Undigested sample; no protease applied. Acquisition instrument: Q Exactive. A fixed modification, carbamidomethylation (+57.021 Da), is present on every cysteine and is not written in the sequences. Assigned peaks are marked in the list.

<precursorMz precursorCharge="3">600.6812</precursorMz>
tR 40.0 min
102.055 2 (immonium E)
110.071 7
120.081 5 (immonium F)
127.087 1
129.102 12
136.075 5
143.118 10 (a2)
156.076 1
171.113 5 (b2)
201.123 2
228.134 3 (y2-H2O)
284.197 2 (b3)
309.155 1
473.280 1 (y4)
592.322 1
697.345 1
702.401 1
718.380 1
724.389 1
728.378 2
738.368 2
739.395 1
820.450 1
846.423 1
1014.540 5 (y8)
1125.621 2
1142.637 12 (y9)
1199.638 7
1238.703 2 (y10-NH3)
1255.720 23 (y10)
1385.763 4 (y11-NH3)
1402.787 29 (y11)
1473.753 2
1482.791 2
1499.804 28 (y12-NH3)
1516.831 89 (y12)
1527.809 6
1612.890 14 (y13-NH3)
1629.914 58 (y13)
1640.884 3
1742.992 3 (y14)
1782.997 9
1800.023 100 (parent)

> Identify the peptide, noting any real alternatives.
GLINFIKQQREARVQ (almost certain)